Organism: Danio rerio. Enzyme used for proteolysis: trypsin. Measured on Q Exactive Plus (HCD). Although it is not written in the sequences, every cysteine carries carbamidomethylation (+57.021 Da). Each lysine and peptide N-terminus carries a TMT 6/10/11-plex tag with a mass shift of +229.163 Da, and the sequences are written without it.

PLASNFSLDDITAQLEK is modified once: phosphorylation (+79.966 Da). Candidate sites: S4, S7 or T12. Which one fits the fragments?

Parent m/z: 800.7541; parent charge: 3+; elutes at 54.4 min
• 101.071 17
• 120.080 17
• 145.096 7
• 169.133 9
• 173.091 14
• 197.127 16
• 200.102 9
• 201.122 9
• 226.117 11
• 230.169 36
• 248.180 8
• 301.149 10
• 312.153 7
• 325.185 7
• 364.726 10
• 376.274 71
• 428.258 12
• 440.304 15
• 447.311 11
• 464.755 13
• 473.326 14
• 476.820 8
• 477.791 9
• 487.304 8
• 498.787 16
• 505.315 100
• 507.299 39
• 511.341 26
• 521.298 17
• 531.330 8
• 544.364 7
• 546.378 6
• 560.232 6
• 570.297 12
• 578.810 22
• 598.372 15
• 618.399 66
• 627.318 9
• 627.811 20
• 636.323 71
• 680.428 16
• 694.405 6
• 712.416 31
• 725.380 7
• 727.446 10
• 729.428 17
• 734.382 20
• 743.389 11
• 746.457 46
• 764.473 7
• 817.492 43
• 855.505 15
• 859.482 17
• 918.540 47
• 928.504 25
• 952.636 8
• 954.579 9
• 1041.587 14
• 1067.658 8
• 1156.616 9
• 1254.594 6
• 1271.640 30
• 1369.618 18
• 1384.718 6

Modified at S7: PLASNFS[Phospho]LDDITAQLEK. It is S7, and not S4, that fits b4 at 598.372, b5 at 712.416 and b6 at 859.482. The site that agrees with y6 at 918.540, b9 at 1254.594 and b10 at 1369.618 is S7 and not T12.

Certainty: near certain, 99%
Interpreted peaks: 376.274 (y1 +K), 505.315 (y2 +E), 618.399 (y3 +L), 746.457 (y4 +Q), 817.492 (y5 +A), 918.540 (y6 +T), 440.304 (b2 +PL), 511.341 (b3 +A), 598.372 (b4 +S), 712.416 (b5 +N), 859.482 (b6 +F), 1254.594 (b9 +S[Phospho]LD), 1369.618 (b10 +D), 487.304 (y2-H2O), 729.428 (y4-NH3), 364.726 (y4-H2O 2+), 694.405 (b5-H2O), 928.504 (b7-H3PO4), 1041.587 (b8-H3PO4), 1156.616 (b9-H3PO4), 1271.640 (b10-H3PO4), 1384.718 (b11-H3PO4), 145.096 (TA-CO internal), 173.091 (TA internal), 200.102 (AQ internal), 301.149 (TAQ internal), 101.071 (imm. Q), 120.080 (imm. F), 230.169 (intact tag)